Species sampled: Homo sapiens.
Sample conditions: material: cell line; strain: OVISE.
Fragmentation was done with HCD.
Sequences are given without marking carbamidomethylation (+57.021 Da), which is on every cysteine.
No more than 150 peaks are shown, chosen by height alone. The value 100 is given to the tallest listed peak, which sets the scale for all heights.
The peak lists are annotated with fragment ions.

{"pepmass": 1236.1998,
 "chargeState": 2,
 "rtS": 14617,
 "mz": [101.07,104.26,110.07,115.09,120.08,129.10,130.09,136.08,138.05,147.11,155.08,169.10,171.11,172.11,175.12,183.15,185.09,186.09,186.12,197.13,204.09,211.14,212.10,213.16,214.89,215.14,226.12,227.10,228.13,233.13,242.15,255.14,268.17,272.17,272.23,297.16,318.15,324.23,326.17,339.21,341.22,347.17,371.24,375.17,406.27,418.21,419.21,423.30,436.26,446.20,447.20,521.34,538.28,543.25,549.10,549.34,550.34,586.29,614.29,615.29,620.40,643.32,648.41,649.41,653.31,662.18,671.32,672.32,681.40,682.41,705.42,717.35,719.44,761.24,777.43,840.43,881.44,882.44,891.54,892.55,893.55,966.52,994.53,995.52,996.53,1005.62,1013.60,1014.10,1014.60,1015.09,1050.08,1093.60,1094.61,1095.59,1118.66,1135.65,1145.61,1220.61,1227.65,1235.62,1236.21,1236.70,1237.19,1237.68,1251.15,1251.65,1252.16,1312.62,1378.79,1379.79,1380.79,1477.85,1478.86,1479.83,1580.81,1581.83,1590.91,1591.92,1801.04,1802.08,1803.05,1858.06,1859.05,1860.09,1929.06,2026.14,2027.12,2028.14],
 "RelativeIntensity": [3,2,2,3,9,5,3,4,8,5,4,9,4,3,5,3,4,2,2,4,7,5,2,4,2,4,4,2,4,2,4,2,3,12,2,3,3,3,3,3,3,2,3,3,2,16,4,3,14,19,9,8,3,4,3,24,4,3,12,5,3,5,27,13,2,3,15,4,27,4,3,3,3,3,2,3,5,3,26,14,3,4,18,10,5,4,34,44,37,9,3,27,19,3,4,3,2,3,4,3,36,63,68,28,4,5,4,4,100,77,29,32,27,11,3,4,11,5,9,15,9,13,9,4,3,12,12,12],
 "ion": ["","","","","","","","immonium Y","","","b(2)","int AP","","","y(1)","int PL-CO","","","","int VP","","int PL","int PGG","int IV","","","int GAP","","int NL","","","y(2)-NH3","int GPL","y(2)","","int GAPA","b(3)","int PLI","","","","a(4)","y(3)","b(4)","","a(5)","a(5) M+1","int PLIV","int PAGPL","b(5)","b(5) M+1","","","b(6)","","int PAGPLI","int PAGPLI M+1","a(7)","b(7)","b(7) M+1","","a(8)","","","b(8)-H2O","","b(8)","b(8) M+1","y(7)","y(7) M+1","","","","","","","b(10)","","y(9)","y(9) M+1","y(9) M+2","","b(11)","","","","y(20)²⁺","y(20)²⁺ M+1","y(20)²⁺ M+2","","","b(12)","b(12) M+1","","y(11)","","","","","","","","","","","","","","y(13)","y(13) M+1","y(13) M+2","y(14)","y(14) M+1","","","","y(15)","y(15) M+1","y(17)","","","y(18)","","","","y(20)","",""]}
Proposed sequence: GPYGAPAGPLIVPYNLPLPGGVVPR
Reliability: 99%
Modified residues: none | Chemical formula: C118H183N29O29 | Precursor mass error: +4.6 ppm | Matched intensity: 61% | Stretches of unproven order: G1-P2, P9-L10, P13-Y14, N15-L16, P17-L18, P19-V22